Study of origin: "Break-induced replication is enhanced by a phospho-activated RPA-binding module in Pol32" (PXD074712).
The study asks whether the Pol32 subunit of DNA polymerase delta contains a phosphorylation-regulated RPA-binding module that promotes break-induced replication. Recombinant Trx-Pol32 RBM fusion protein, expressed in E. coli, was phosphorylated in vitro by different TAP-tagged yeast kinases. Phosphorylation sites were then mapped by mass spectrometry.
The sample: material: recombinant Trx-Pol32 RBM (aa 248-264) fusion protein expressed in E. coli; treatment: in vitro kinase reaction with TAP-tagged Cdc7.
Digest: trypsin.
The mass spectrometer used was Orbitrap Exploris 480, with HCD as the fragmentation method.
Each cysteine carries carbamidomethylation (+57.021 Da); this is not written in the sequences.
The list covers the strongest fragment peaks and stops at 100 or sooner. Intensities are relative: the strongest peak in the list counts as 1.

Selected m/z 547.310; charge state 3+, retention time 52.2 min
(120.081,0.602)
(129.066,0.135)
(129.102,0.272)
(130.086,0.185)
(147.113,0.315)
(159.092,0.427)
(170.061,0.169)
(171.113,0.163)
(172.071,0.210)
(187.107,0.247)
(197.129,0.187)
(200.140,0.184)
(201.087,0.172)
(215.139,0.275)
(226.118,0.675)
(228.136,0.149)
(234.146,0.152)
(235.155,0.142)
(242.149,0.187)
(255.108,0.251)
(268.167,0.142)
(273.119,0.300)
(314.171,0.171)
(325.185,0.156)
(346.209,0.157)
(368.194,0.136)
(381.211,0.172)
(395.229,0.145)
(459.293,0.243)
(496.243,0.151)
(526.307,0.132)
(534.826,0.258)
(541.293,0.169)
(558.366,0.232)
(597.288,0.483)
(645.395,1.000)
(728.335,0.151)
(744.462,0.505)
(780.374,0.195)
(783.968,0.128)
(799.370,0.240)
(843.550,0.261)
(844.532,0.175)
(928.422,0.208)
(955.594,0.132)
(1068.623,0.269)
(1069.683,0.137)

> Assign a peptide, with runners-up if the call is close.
{"GNTLWPQVVSVLQAK": "99%"}

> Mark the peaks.
129.102 y1-18, 130.086 y1-17, 147.113 y1, 159.092 Imm-W, 172.071 b2, 187.107 int(VS), 197.129 int(TL-18), 200.140 y2-18, 215.139 int(TL), 226.118 int(PQ), 228.136 int(QV), 242.149 int(LQ), 255.108 b3-18, 273.119 b3, 325.185 int(PQV), 346.209 y3, 368.194 b4-18, 459.293 y4, 526.307 y10-17^2, 534.826 y10^2, 558.366 y5, 645.395 y6, 744.462 y7, 780.374 b7-17
Probable co-eluting peptide: ELAVQVAEAMTDFSK (3+, m/z 546.94): 234.146 y2, 314.171 b3, 381.211 y3, 496.243 y4, 597.288 y5, 728.335 y6, 799.370 y7